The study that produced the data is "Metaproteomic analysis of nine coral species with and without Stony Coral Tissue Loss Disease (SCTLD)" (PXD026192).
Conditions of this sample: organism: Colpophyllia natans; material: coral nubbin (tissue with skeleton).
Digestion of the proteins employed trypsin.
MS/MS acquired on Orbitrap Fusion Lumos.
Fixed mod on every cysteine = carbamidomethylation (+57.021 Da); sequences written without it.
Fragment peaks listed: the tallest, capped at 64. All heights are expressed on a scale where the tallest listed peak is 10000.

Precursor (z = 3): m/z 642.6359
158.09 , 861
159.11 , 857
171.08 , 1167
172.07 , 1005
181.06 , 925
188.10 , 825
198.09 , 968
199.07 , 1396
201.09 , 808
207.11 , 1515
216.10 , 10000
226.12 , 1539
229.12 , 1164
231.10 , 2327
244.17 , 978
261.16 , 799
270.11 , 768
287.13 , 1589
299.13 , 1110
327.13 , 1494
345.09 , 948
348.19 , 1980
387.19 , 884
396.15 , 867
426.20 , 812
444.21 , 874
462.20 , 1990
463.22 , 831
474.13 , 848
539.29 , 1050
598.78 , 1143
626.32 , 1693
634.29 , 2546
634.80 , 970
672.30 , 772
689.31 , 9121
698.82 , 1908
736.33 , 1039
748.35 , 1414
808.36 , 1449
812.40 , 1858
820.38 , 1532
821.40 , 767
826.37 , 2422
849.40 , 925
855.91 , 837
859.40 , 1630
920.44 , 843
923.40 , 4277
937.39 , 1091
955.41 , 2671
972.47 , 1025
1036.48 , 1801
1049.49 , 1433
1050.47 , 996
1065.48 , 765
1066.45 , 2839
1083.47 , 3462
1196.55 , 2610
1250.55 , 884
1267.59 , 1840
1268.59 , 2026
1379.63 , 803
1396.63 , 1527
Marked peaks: 188.10 = a2, 198.09 = b2-H2O, 199.07 = b2-NH3, 201.09 = int EA, 216.10 = b2, 229.12 = int VE, 261.16 = y2, 270.11 = b3-NH3, 287.13 = b3, 327.13 = b4-NH3, 348.19 = y3, 387.19 = int SVEA, 463.22 = y4, 598.78 = y10²⁺, 634.29 = y11²⁺, 672.30 = y6-NH3, 689.31 = y6, 698.82 = y12²⁺, 748.35 = y13²⁺, 808.36 = y7-H2O, 820.38 = y15²⁺, 826.37 = y7, 855.91 = y16²⁺, 937.39 = y8-H2O, 955.41 = y8, 1065.48 = y9-H2O, 1066.45 = y9-NH3, 1083.47 = y9, 1196.55 = y10, 1250.55 = y11-NH3, 1267.59 = y11, 1268.59 = y11 13C, 1396.63 = y12
ID: TNAGSVEAIQEHPEDSNK
Probability: 99%
Modified residues: none
Bonds covered: 13 of 17
Neutral mass: 1924.886 Da
Order taken from the database: T1-N2, G4-S5, P13-E14, N17-K18